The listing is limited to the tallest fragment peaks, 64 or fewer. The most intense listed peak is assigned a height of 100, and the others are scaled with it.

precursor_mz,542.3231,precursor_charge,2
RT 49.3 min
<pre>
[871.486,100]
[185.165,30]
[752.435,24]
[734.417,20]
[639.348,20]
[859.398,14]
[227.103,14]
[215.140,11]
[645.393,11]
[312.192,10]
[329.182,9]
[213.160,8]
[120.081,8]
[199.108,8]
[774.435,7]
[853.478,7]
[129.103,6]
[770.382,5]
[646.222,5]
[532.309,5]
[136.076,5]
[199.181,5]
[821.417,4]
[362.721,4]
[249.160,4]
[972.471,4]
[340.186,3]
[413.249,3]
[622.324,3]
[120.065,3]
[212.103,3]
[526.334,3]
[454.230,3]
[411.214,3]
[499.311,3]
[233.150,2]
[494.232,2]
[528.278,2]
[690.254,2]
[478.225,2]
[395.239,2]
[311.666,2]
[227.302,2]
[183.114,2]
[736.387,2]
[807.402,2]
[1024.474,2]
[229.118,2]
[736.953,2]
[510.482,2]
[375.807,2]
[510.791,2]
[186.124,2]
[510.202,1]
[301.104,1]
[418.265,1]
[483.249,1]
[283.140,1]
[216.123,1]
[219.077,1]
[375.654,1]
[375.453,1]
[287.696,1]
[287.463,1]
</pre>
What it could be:
1) VIPELNGKLT [secure]
Matched intensity: 56% | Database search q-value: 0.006 | Source protein: Glyceraldehyde-3-phosphate dehydrogenase (GAPDH, P04406) | Protein's organism: Homo sapiens | Neutral mass: 1082.632 Da | Residues whose order the peaks leave open: V1-I2, G7-K8
Fragment annotation:
<pre>
[871.486,100] (y(8))
[185.165,30] (a(2))
[752.435,24] (?)
[734.417,20] (?)
[639.348,20] (int PELNGK)
[859.398,14] (?)
[227.103,14] (int PE)
[215.140,11] (y(2)-18)
[645.393,11] (y(6))
[312.192,10] (?)
[329.182,9] (?)
[213.160,8] (b(2))
[120.081,8] (?)
[199.108,8] (int PE-28)
[774.435,7] (y(7))
[853.478,7] (y(8)-18)
[129.103,6] (?)
[770.382,5] (?)
[646.222,5] (?)
[532.309,5] (y(5))
[136.076,5] (?)
[199.181,5] (?)
[821.417,4] (?)
[362.721,4] (?)
[249.160,4] (?)
[972.471,4] (?)
[340.186,3] (int IPE)
[413.249,3] (int LNGK)
[622.324,3] (?)
[120.065,3] (y(1))
[212.103,3] (?)
[526.334,3] (?)
[454.230,3] (int PELN)
[411.214,3] (?)
[499.311,3] (?)
[233.150,2] (y(2))
[494.232,2] (?)
[528.278,2] (?)
[690.254,2] (?)
[478.225,2] (?)
[395.239,2] (?)
[311.666,2] (?)
[227.302,2] (?)
[183.114,2] (?)
[736.387,2] (?)
[807.402,2] (?)
[1024.474,2] (?)
[229.118,2] (?)
[736.953,2] (?)
[510.482,2] (?)
[375.807,2] (?)
[510.791,2] (?)
[186.124,2] (int GK)
[510.202,1] (?)
[301.104,1] (?)
[418.265,1] (y(4))
[483.249,1] (?)
[283.140,1] (?)
[216.123,1] (?)
[219.077,1] (?)
[375.654,1] (?)
[375.453,1] (?)
[287.696,1] (?)
[287.463,1] (?)
</pre>

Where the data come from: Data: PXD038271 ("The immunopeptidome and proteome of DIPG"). Taxon: Homo sapiens. Sample details: strain: SU-DIPG43; material: cultured cells; health: diffuse intrinsic pontine glioma; medium: tumor stem medium; extract: HLA-A2 peptide pull-down (BB7.2); method: Q Exactive Plus, nanoLC-MS/MS DDA. The workflow contained no protease digestion step.